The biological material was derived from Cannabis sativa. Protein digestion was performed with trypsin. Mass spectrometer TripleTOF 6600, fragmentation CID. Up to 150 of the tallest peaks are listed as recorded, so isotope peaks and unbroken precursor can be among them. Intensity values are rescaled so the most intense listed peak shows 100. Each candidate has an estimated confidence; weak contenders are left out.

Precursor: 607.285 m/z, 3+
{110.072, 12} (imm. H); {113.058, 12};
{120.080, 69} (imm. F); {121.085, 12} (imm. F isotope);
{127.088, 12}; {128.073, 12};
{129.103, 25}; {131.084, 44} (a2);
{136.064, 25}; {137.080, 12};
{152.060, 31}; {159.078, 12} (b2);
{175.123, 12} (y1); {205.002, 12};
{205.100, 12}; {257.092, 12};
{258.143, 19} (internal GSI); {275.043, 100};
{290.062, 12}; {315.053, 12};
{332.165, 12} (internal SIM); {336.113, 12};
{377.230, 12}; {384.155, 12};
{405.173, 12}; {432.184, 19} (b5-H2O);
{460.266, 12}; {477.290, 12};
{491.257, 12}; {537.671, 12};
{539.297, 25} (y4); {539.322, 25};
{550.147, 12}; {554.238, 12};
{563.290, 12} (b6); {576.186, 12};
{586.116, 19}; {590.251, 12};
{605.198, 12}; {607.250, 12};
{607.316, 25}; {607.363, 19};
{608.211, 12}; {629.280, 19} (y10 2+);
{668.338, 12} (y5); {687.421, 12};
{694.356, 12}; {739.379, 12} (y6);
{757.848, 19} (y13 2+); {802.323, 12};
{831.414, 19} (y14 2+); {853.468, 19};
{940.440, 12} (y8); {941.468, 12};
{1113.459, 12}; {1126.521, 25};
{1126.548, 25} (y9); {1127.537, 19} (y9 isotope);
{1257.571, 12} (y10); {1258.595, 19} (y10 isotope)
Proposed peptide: SAFGSIMWSNAEHQVR
Match probability: 90%
Runners-up: nothing close
Elemental formula: C79H118N24O24S
Calculated monoisotopic mass: 1818.8472 Da
Bonds covered: 9 of 15
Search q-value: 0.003
Measured neutral mass: 1818.833 Da